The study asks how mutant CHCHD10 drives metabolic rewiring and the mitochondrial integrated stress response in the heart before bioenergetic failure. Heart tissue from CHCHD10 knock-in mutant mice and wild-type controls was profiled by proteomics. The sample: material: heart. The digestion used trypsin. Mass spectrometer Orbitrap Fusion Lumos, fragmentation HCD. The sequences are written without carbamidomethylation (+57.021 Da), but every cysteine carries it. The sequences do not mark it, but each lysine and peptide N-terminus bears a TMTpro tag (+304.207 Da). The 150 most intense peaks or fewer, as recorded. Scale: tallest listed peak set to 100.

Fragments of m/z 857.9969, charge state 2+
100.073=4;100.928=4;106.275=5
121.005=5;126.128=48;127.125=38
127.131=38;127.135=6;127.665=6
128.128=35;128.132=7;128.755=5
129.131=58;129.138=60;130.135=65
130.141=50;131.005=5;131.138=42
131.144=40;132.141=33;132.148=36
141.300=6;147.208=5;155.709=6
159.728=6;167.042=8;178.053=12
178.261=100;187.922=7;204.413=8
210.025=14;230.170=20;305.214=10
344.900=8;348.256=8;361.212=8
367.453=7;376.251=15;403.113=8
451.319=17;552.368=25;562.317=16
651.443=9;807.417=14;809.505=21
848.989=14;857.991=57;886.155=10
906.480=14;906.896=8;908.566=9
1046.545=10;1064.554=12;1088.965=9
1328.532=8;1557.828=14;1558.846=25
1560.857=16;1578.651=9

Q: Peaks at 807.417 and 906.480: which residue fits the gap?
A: With a residue mass of 99.068, valine (V) matches the gap of 99.063.

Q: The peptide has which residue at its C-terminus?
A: Lysine (K)

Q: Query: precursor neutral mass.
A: Evaluating 2 × (m/z − 1.00728) gives 1713.979 Da.

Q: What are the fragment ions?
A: 451.319 (y1 +K), 552.368 (y2 +T), 651.443 (y3 +V), 809.505 (y5 +GT), 908.566 (y6 +V), 376.251 (b1 +A), 562.317 (b3 +AD), 807.417 (b6 +GST), 906.480 (b7 +V), 1064.554 (b9 +GT), 1046.545 (b9-H2O), 348.256 (a1), 848.989 (p-H2O++), 857.991 (p++), 305.214 (cleaved tag), 126.128 (reporter), 127.125 (reporter), 127.131 (reporter), 127.135 (reporter), 128.128 (reporter), 128.132 (reporter), 129.131 (reporter), 129.138 (reporter), 130.135 (reporter), 130.141 (reporter), 131.138 (reporter), 131.144 (reporter), 132.141 (reporter), 132.148 (reporter)

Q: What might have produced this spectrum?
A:
1) AADGSTVGTVTK (prob. 0.99)

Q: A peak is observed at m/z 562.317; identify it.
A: The identity of the m/z 562.317 peak is b3: the first 3 residues (AAD), charge 1+.